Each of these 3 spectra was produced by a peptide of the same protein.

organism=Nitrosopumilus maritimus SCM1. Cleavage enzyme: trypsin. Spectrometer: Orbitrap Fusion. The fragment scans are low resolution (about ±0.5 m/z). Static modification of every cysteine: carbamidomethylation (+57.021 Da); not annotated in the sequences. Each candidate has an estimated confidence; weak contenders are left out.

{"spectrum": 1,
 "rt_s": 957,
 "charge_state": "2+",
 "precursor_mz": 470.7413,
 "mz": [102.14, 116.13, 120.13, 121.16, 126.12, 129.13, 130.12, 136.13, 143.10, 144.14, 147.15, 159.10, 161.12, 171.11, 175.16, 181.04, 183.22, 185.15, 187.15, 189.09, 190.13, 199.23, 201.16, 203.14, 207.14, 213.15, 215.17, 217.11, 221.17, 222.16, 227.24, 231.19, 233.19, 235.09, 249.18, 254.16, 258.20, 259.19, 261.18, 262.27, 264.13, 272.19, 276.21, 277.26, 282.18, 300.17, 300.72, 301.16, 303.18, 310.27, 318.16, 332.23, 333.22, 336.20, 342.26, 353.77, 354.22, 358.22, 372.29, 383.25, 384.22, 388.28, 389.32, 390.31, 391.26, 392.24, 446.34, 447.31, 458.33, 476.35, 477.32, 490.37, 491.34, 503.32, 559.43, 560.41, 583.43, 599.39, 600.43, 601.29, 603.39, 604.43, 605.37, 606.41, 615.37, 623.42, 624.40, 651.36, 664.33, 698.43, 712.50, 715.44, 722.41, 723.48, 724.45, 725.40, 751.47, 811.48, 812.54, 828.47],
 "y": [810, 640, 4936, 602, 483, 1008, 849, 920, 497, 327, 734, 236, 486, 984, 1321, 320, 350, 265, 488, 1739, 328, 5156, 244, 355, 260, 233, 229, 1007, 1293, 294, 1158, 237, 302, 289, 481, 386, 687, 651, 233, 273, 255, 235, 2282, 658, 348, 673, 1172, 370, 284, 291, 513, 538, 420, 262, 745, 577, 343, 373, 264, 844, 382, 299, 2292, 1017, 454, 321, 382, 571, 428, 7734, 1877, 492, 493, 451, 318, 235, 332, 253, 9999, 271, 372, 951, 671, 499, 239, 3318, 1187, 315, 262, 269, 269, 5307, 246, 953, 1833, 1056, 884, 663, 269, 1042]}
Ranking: {"ESTFSLTR": "high"}
Ion assignments: 102.14 a1; 120.13 Imm-F; 175.16 y1; 189.09 a2; 199.23 b2-H2O; 217.11 b2; 258.20 y2-H2O; 276.21 y2; 300.17 b3-H2O; 318.16 b3; 372.29 y3-NH3; 389.32 y3; 447.31 b4-H2O; 458.33 y4-H2O; 476.35 y4; 477.32 y4 isotope; 623.42 y5; 624.40 y5 isotope; 724.45 y6; 725.40 y6 isotope; 811.48 y7; 812.54 y7 isotope

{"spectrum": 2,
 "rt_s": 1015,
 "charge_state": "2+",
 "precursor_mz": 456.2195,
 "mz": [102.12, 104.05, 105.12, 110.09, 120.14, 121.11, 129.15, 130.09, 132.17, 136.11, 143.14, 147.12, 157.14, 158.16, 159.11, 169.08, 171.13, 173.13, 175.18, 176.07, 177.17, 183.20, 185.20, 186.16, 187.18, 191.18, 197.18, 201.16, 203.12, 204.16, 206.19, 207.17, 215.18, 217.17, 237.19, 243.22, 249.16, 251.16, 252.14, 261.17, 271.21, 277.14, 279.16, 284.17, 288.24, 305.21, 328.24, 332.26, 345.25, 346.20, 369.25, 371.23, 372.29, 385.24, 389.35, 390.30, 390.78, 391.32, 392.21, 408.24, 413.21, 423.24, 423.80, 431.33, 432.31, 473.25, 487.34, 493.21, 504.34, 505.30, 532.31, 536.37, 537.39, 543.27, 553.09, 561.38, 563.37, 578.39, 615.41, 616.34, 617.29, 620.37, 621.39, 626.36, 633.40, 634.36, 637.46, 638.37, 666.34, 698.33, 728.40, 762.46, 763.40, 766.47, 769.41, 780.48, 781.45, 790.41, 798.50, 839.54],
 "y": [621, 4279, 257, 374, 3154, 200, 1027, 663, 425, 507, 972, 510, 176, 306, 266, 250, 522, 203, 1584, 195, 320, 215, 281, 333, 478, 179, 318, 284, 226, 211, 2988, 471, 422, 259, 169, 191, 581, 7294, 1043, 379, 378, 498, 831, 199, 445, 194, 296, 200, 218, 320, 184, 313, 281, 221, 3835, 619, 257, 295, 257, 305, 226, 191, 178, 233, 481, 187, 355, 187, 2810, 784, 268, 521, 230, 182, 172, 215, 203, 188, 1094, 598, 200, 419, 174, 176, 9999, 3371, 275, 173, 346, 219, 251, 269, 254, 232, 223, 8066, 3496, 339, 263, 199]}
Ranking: {"MFEDTIR": "high"}
Ion assignments: 120.14 Imm-F; 158.16 y1-NH3; 175.18 y1; 251.16 a2; 261.17 b2-H2O; 271.21 y2-NH3; 279.16 b2; 288.24 y2; 389.35 y3; 408.24 b3; 487.34 y4-NH3; 504.34 y4; 615.41 y5-H2O; 633.40 y5; 634.36 y5 isotope; 762.46 y6-H2O; 780.48 y6; 781.45 y6 isotope

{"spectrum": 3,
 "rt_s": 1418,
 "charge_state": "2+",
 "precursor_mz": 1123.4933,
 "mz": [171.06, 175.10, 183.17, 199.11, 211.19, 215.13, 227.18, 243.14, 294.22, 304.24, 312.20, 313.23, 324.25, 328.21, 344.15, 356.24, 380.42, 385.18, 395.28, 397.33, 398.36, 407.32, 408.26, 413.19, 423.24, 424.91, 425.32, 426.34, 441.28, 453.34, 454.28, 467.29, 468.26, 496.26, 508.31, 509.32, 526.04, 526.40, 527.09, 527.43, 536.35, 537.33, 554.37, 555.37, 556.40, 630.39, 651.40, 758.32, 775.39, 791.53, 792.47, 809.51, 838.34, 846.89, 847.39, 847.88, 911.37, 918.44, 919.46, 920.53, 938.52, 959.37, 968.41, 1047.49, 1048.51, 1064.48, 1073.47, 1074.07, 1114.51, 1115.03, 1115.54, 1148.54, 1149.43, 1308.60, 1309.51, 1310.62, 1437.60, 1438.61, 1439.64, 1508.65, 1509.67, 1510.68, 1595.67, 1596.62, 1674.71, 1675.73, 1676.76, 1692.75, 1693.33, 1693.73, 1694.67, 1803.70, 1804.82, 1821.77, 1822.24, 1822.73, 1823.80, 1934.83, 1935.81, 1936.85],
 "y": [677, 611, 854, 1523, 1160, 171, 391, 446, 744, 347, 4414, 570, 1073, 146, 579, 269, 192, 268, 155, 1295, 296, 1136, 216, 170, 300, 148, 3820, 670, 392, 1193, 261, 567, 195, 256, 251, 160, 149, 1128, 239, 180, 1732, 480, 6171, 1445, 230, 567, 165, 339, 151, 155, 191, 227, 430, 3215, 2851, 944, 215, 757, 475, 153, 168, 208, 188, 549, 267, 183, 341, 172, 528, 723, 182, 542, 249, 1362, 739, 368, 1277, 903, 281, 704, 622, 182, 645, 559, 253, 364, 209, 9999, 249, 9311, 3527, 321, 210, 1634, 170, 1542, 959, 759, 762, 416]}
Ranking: {"TPILEPSAECTECQYYER": "high"}
Ion assignments: 171.06 a2; 175.10 y1; 199.11 b2; 294.22 b3-H2O; 304.24 y2; 312.20 b3; 397.33 a4; 407.32 b4-H2O; 425.32 b4; 426.34 b4 isotope; 467.29 y3; 468.26 y3 isotope; 526.40 a5; 536.35 b5-H2O; 554.37 b5; 555.37 b5 isotope; 630.39 y4; 651.40 b6; 758.32 y5; 791.53 b8-H2O; 809.51 b8; 846.89 y13++; 911.37 y14++; 918.44 y6; 919.46 y6 isotope; 938.52 b9; 1047.49 y7; 1048.51 y7 isotope; 1114.51 precursor-H2O++; 1148.54 y8; 1149.43 y8 isotope; 1308.60 y9; 1309.51 y9 isotope; 1437.60 y10; 1438.61 y10 isotope; 1508.65 y11; 1509.67 y11 isotope; 1595.67 y12; 1596.62 y12 isotope; 1674.71 y13-H2O; 1675.73 y13-NH3; 1676.76 y13-NH3 isotope; 1692.75 y13; 1803.70 y14-H2O; 1821.77 y14; 1934.83 y15; 1935.81 y15 isotope

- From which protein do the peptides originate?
  DUF83 domain-containing protein (Nmar_1701, A9A2S0).

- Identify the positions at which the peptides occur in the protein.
  ESTFSLTR (144-151), MFEDTIR (155-161), TPILEPSAECTECQYYER (175-192).

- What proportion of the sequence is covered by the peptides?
  33 of its 215 residues (15%).